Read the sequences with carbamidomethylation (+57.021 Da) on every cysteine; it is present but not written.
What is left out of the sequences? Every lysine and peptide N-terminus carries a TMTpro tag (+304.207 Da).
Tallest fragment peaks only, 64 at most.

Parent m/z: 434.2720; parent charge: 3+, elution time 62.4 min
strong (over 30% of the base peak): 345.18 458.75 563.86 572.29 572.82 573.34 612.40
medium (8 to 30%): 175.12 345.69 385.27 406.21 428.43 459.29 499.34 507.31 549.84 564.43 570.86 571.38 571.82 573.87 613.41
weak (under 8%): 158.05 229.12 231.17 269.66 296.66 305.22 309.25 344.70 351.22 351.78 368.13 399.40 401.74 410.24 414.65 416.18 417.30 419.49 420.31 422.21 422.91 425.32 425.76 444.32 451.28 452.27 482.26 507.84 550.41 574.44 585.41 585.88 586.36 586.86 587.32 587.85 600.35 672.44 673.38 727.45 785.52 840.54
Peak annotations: 175.12 y1, 385.27 y3, 499.34 y4, 612.40 y5, 727.45 y6, 840.54 y7, 345.18 b3++, 401.74 b4++, 458.75 b5++, 507.31 b6++, 563.86 b7++, 672.44 b3-NH3, 428.43 prec-H2O+++, 613.41 y5 13C, 673.38 b3-NH3 13C
Top candidate: RIDINPLR 0.95
Molecular formula: C51[13C]7H102N16[15N]2O15; Calculated mass: 1299.7948 Da; Cleavages seen: 7 of 7; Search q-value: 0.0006; Protein: Histidine--tRNA ligase (hisS, A0A291Q3K6); Residues: 197-204; Organism: Streptomyces formicae; Measured neutral mass: 1299.794 Da; Order not fixed by the main ion series: none

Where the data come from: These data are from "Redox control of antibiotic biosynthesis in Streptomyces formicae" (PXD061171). organism=Streptomyces formicae. Recorded for this sample: material: whole-cell biomass; medium: SFM agar; time: 5 days growth. Digestion of the proteins employed trypsin. The instrument was Orbitrap Eclipse, and the fragmentation method was CID. The fragment scans are low resolution (about ±0.5 m/z).